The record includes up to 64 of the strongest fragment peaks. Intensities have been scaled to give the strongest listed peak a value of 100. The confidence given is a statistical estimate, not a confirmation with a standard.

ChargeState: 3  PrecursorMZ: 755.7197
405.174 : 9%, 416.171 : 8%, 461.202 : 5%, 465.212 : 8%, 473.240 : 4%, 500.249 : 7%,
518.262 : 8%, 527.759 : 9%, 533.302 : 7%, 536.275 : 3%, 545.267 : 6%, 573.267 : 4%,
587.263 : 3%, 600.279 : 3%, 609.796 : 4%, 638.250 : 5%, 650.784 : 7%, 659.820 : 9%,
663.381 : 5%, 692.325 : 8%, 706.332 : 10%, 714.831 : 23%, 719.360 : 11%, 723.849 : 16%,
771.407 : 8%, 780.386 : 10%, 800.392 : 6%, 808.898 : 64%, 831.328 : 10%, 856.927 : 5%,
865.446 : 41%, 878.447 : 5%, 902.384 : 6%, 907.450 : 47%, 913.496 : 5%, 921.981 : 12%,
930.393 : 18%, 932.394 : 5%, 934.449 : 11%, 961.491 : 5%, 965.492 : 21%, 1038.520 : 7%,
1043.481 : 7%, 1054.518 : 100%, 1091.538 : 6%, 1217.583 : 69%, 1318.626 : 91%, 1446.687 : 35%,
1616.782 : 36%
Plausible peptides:
1) ATYSLLGLQTYFTSGEKETR, high, 99%
Modified residues: none | Molecular formula: C101H157N25O34 | Theoretical neutral mass: 2264.1325 Da | Precursor error: +2.1 ppm | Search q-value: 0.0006 | Neutral mass: 2264.137 Da
Explained peaks:
- 405.174: b(4)-H2O
- 518.262: b(5)-H2O
- 527.759: y(9)++
- 533.302: y(4)
- 536.275: b(5)
- 600.279: y(10)-H2O++
- 659.820: y(11)++
- 714.831: y(12)-H2O++
- 719.360: y(6)
- 723.849: y(12)++
- 780.386: y(13)++
- 800.392: y(14)-NH3++
- 808.898: y(14)++
- 856.927: y(15)-NH3++
- 865.446: y(15)++
- 907.450: y(8)
- 921.981: y(16)++
- 965.492: y(17)++
- 1038.520: y(18)-NH3++
- 1054.518: y(9)
- 1217.583: y(10)
- 1318.626: y(11)
- 1446.687: y(12)
- 1616.782: y(14)

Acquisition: Derived from Arabidopsis thaliana. Experimental condition: material: rosette leaf, StrepTactin affinity eluate. Enzyme: trypsin. The peptides were measured on Q Exactive.